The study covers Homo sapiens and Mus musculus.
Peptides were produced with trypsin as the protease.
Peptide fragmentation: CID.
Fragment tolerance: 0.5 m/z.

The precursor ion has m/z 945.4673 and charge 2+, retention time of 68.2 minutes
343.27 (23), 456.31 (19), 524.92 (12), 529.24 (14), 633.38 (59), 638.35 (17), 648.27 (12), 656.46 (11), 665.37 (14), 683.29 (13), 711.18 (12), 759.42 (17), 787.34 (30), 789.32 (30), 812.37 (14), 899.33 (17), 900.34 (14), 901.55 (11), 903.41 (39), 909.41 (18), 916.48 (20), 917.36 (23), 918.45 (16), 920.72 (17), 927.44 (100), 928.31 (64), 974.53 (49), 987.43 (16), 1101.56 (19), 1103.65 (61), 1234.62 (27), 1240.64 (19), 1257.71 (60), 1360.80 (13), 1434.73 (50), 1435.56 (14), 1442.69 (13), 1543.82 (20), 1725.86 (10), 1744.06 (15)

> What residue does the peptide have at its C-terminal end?
Q, glutamine.

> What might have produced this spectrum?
{"NEVISLMEANGVGGATSLQ": "high"}

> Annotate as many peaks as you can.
[(1103.65, "y12"), (1257.71, "b12"), (633.38, "y7"), (1434.73, "y15"), (974.53, "y11"), (903.41, "y10"), (789.32, "y9"), (787.34, "b7"), (1234.62, "y13"), (343.27, "b3"), (916.48, "b8"), (1543.82, "b16"), (456.31, "b4"), (1240.64, "b12-NH3"), (1101.56, "b10"), (759.42, "a7"), (899.33, "b8-NH3"), (638.35, "b6-H2O"), (987.43, "b9"), (1435.56, "y15+i"), (1442.69, "b15"), (656.46, "b6"), (1725.86, "b18-H2O")]

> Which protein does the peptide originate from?
Cyclin-dependent kinase 4 inhibitor C (Cdkn2c, Q60772, Mus musculus), residues 150 to 168.